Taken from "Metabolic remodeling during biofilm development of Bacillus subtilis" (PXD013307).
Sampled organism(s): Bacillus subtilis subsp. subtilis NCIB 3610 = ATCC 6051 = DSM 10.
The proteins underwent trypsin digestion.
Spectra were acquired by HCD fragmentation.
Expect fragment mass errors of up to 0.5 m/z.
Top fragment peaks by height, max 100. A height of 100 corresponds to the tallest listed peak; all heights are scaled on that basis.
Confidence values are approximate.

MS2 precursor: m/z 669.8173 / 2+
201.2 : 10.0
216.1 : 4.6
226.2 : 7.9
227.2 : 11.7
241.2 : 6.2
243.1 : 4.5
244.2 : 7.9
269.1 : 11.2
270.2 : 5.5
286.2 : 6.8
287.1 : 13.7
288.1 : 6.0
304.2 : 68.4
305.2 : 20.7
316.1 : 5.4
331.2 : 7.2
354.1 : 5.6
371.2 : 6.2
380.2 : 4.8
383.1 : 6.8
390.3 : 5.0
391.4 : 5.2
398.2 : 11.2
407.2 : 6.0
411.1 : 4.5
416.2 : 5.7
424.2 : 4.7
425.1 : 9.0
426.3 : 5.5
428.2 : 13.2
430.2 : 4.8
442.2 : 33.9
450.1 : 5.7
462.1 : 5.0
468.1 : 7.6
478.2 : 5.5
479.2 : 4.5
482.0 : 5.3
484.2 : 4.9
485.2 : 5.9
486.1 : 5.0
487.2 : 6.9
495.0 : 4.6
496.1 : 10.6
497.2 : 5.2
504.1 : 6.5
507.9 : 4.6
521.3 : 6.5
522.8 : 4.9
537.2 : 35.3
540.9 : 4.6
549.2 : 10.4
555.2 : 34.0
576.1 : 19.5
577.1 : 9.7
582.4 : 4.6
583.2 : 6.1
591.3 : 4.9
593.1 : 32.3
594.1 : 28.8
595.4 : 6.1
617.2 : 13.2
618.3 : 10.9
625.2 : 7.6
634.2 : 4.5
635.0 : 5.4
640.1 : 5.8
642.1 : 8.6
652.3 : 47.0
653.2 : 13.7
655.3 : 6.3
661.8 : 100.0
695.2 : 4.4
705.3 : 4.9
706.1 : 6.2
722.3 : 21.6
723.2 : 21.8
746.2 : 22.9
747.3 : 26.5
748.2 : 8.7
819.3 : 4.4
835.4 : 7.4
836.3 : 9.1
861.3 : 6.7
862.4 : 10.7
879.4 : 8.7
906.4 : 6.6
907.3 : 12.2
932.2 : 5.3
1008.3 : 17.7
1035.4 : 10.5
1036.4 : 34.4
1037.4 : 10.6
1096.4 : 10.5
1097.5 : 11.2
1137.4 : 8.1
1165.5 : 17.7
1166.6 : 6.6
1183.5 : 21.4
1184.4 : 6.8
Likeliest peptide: RSYADELAEER [very high, 99%]
Elemental formula: C55H87N17O22
Share of listed intensity explained: 33%
Backbone bonds with an ion: 7 of 10
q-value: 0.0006
Source protein: Fructosamine deglycase FrlB (frlB, O32157)
Position in protein: 303-313
Cleavage: one end was not made by the enzyme
Explained peaks: 216.1 (a2), 287.1 (y2-NH3), 304.2 (y2), 407.2 (b3), 450.1 (a4), 478.2 (b4), 504.1 (y4), 576.1 (b5-NH3), 577.1 (b5-NH3 iso1), 593.1 (b5), 617.2 (y5), 661.8 (parent-NH3++), 705.3 (b6-NH3), 722.3 (b6), 746.2 (y6), 835.4 (b7), 861.3 (y7), 906.4 (b8), 932.2 (y8), 1035.4 (b9), 1165.5 (y10-NH3), 1166.6 (y10-NH3 iso1)